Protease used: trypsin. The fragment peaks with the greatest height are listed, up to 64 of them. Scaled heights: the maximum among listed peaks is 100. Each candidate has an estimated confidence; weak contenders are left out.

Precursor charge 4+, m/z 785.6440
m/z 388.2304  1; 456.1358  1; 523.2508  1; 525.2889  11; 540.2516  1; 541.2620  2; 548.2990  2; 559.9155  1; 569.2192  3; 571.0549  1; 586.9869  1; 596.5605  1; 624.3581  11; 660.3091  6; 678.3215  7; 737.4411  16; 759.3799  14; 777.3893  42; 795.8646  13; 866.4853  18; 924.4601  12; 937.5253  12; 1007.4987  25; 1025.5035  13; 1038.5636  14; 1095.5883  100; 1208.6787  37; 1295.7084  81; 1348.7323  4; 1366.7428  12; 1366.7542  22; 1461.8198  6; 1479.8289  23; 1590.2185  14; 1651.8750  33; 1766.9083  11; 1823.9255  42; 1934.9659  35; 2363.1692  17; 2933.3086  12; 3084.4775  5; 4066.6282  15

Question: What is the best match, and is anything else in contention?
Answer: VHPENTVFTYQGDGDLASIGTAEIVHAAAR
ID confidence: very high
Not ruled out: none

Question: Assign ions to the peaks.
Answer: 388.2304 y4, 525.2889 y5, 624.3581 y6, 737.4411 y7, 866.4853 y8, 937.5253 y9, 1038.5636 y10, 1095.5883 y11, 548.2990 y11(2+), 1208.6787 y12, 1295.7084 y13, 1366.7428 y14, 1479.8289 y15, 1651.8750 y17, 1766.9083 y18, 1823.9255 y19, 2363.1692 y23, 678.3215 b6, 777.3893 b7, 924.4601 b8, 1025.5035 b9, 1348.7323 y14-H2O, 1461.8198 y15-H2O, 1934.9659 y20-NH3, 660.3091 b6-H2O, 759.3799 b7-H2O, 1007.4987 b9-H2O, 541.2620 int. PENTV

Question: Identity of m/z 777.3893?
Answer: You are looking at b7 at m/z 777.3893, which corresponds to the first 7 residues (VHPENTV), charge 1+.

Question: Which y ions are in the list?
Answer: y4, y5, y6, y7, y8, y9, y10, y11, y12, y13, y14, y15, y17, y18, y19 and y23.